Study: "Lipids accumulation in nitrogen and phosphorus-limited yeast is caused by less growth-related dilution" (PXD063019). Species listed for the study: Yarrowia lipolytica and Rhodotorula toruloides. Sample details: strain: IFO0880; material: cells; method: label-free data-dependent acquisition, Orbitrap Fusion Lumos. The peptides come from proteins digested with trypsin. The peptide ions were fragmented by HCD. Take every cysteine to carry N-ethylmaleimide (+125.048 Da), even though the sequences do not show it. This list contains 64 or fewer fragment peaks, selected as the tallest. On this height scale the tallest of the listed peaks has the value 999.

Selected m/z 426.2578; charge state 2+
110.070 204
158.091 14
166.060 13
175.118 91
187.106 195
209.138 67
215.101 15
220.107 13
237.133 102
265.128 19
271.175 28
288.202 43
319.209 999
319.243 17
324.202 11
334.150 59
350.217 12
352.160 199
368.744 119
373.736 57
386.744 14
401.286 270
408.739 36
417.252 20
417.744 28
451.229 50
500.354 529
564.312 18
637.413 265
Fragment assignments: [(110.070, "imm. H"), (158.091, "y1-17"), (175.118, "y1"), (187.106, "a2"), (209.138, "int VH-28"), (215.101, "b2"), (237.133, "int VH"), (271.175, "y2-17"), (288.202, "y2"), (319.209, "y5^2+"), (334.150, "b3-18"), (350.217, "int HVI"), (352.160, "b3"), (368.744, "y6^2+"), (401.286, "y3"), (417.252, "parent-18^2+"), (417.744, "parent-17^2+"), (451.229, "b4"), (500.354, "y4"), (564.312, "b5"), (637.413, "y5")]
Possible sequences: {"DVHVILR": 0.99}
Mods: none
Mass error: -1.7 ppm
Bonds covered: 6 of 6
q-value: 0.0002
Neutral mass: 850.501 Da